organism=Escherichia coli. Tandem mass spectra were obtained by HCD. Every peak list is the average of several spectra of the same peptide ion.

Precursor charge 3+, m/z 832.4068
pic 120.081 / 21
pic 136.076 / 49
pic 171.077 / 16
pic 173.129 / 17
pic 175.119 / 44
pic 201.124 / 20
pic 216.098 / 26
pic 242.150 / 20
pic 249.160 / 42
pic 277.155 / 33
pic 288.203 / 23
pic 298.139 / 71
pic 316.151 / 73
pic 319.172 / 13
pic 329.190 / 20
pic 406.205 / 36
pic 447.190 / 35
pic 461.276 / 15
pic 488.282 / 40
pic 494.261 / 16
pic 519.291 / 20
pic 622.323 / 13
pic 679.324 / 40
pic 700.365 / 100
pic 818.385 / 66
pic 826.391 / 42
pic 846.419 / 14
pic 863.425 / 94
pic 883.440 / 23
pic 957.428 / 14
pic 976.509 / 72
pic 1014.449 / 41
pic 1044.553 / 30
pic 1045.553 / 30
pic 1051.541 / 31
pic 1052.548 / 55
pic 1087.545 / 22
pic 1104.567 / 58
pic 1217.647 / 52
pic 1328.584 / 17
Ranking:
1) YILAVEGNPPLGEQGMFC(+57.02)ISSGR	confident, 99%
Chemical formula: C109H171N29O34S2; Calculated mass: 2494.1985 Da; Species: Escherichia coli
Fragment ions: Imm-F at 120.081, Imm-Y at 136.076, y(1) at 175.119, a(2) at 249.160, b(2) at 277.155, y(3) at 319.172, y(4) at 406.205, b(4) at 461.276, int. PPLGE at 494.261, y(5) at 519.291, int. PPLGEQ at 622.323, y(6) at 679.324, y(15)++ at 818.385, y(7) at 826.391, y(8) at 957.428, y(9) at 1014.449, y(12) at 1328.584